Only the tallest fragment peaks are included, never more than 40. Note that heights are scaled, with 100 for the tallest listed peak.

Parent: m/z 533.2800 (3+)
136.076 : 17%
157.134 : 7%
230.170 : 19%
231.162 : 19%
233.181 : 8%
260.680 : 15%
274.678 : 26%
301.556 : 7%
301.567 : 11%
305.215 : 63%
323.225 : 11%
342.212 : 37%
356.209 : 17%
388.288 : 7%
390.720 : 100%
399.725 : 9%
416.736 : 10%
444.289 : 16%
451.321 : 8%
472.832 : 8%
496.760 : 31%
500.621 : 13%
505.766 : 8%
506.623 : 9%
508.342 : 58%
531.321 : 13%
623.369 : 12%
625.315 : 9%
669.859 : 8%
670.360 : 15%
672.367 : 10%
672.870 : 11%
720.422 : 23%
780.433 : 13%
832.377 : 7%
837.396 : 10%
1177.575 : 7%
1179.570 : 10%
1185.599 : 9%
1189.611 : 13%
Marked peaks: y1 +K(+304.21) at 451.32; y2 +G at 508.34; y3 +D at 623.37; y4 +P at 720.42; b1++ +(+304.21)-R at 231.16; b2++ +S at 274.68; b3++ +Y at 356.21; b2-NH3 at 531.32; b4-H3PO4 at 780.43; b4-H3PO4++ at 390.72; b6-H3PO4++ at 496.76; prec-H3PO4+++ at 500.62; immonium Y at 136.08; whole tag at 305.22
Peptide call: (+304.21)-RSYS(+79.97)PDGK(+304.21)
Conf.: 0.99
Mods: a TMTpro tag on the N-terminus, phosphorylation on S4 and a TMTpro tag on K8 | Chemical formula: C54[13C]14H111N14[15N]4O23P | Calculated monoisotopic mass: 1596.8158 Da | Error: +1.5 ppm | Backbone bonds with an ion: 7 of 7 | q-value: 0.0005 | Observed mass: 1596.818 Da | Stretches of unproven order: none

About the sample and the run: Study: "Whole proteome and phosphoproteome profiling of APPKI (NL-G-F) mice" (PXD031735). The analysed material came from Mus musculus. Conditions of this sample: material: brain. Proteins were subjected to digestion with trypsin. Instrument: Q Exactive HF; fragmentation: HCD.